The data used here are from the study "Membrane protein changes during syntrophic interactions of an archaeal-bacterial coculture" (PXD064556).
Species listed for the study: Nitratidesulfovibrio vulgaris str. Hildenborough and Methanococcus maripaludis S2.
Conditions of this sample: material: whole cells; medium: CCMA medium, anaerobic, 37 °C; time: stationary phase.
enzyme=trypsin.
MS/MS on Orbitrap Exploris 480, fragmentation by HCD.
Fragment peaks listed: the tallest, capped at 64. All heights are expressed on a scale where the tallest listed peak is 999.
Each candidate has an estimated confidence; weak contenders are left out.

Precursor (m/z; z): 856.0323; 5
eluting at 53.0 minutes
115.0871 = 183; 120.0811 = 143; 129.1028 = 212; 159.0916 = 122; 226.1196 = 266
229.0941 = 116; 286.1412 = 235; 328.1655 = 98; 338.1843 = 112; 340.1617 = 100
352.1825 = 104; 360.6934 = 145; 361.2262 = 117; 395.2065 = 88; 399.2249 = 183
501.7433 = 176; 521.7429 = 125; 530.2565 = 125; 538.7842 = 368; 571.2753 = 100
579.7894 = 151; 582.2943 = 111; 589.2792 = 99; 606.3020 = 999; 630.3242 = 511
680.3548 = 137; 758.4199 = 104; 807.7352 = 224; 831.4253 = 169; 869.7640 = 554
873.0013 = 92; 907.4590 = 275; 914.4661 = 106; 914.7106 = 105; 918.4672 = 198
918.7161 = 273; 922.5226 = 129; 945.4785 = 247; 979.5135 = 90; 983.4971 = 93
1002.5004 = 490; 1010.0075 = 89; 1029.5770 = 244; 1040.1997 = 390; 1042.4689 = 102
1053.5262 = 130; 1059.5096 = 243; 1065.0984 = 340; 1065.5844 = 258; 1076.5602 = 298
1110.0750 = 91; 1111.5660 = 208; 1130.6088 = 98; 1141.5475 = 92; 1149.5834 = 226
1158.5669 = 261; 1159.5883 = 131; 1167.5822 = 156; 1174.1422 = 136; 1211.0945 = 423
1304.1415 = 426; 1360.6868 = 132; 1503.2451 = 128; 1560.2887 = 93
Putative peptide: HSIGPNPQNGGVIGDLLWSDLSMEWRDTLSELKPGDVSR
Confidence: confident
Mass error: +5.4 ppm
Intensity explained: 65%
Bonds covered: 20 of 38
Protein's organism: Nitratidesulfovibrio vulgaris
Precursor neutral mass: 4275.125 Da
Annotated peaks: 159.0916 is immonium W, 226.1196 is int. PQ, 229.0941 is int. NGG, 286.1412 is int. IGD, 328.1655 is int. NGGV, 338.1843 is b3, 340.1617 is int. NPQ, 352.1825 is b7++, 361.2262 is y3, 395.2065 is b4, 399.2249 is int. IGDL, 501.7433 is b10++, 521.7429 is b11-NH3++, 530.2565 is b11++, 571.2753 is b12-NH3++, 579.7894 is b12++, 589.2792 is b6-NH3, 606.3020 is b6, 630.3242 is y6, 758.4199 is y7, 807.7352 is y21+++, 831.4253 is b8, 869.7640 is y22+++, 907.4590 is y23+++, 983.4971 is y25+++, 1002.5004 is y26+++, 1010.0075 is y17++, 1040.1997 is y27+++, 1042.4689 is b11-NH3, 1053.5262 is y18++, 1059.5096 is b11, 1110.0750 is y19++, 1141.5475 is b12-NH3, 1158.5669 is b12, 1167.5822 is y20++, 1211.0945 is y21++, 1304.1415 is y22++, 1360.6868 is y23++, 1503.2451 is y26++